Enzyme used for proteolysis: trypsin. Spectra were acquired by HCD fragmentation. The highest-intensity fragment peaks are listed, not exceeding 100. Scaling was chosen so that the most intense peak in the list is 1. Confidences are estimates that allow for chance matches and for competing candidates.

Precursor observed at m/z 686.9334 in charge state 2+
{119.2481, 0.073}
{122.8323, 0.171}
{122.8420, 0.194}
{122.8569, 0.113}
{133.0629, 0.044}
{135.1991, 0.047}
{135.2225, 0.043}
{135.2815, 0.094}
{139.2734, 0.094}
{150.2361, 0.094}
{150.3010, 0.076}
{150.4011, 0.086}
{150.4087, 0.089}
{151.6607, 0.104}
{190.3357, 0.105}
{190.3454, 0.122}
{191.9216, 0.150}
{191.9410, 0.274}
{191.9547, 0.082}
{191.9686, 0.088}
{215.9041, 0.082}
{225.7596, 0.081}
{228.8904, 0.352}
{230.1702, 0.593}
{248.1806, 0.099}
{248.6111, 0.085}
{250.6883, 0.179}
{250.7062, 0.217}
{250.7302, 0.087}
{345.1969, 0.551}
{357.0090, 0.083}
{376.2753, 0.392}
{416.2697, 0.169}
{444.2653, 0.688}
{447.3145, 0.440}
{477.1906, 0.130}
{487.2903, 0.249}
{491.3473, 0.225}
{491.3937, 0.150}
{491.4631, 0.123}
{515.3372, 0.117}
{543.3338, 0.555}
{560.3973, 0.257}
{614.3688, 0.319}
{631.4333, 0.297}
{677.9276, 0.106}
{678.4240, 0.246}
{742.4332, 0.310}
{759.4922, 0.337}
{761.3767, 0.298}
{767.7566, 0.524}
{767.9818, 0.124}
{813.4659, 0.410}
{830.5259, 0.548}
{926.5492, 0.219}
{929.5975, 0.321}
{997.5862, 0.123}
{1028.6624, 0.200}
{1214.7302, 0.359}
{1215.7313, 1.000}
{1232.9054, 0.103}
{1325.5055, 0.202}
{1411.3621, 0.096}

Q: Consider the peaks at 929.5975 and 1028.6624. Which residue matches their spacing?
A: The spacing of 99.0649 matches valine (V), whose residue mass is 99.0684.

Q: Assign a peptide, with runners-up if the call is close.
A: [TMT6plex]-DVVAQALAK[TMT6plex] - 99%

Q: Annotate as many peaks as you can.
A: 230.1702 [tag ion], 345.1969 [b1], 376.2753 [y1], 416.2697 [a2], 444.2653 [b2], 447.3145 [y2], 515.3372 [a3], 543.3338 [b3], 560.3973 [y3], 614.3688 [b4], 631.4333 [y4], 677.9276 [parent-H2O^2], 678.4240 [parent-NH3^2], 742.4332 [b5], 759.4922 [y5], 813.4659 [b6], 830.5259 [y6], 926.5492 [b7], 929.5975 [y7], 997.5862 [b8], 1028.6624 [y8]

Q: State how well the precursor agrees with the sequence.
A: Since the calculated m/z is 686.9318, the error works out to +2.3 ppm.